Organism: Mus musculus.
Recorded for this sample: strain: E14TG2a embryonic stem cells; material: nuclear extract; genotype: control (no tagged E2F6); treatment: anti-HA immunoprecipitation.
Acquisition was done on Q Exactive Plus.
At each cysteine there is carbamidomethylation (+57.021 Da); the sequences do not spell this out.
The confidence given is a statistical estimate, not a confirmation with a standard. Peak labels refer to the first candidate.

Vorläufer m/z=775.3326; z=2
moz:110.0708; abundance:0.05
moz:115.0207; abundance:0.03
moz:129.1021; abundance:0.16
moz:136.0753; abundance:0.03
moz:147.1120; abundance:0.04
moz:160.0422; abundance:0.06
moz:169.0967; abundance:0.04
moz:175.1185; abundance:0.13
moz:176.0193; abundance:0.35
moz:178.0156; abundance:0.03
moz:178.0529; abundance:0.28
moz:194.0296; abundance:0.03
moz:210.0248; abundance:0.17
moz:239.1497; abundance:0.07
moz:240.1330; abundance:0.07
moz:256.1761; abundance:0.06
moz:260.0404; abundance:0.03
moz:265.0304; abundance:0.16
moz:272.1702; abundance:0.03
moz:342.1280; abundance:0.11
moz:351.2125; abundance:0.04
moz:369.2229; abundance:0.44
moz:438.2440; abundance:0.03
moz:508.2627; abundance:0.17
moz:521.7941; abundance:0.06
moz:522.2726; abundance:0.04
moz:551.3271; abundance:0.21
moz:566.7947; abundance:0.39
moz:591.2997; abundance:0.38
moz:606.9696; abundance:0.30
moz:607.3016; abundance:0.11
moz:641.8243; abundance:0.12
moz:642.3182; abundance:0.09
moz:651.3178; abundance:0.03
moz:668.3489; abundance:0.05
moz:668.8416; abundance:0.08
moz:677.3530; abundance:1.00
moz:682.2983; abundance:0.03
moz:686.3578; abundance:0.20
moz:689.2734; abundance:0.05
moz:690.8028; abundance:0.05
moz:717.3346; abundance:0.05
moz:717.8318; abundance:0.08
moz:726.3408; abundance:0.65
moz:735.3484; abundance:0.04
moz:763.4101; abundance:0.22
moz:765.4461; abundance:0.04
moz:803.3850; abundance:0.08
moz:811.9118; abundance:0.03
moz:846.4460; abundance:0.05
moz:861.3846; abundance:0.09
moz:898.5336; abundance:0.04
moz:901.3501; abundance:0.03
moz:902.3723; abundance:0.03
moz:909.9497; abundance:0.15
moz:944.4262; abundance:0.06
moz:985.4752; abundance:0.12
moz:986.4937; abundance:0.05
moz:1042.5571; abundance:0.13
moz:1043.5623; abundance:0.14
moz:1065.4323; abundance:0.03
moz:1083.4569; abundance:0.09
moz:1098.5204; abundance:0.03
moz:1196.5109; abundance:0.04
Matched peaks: 175.1185 [y1 +R], 272.1702 [y2 +P], 369.2229 [y3 +P], 861.3846 [y7], 256.1761 [b2 +VR], 508.2627 [b4 +HD], 689.2734 [b5 +T[Phospho]], 901.3501 [b7 +PD], 351.2125 [y3-H2O], 438.2440 [y4-H3PO4], 551.3271 [y5-H3PO4], 763.4101 [y7-H3PO4], 944.4262 [y8-H3PO4], 1196.5109 [y10-H3PO4], 239.1497 [b2-NH3], 591.2997 [b5-H3PO4], 1083.4569 [b9-H3PO4], 726.3408 [p-H3PO4 2+], 110.0708 [imm. H]
Peptide matches:
- VRHDT[Phospho]PDLS[Phospho]PPR, probability 0.99
PTMs: phosphorylation on T5 and phosphorylation on S9
Calculated monoisotopic mass: 1548.6487 Da
Intensity explained: 35%
Backbone bonds with an ion: 7 of 11
From protein: BUD13 homolog (Bud13, Q8R149)
Species: Mus musculus
Neutral mass: 1548.651 Da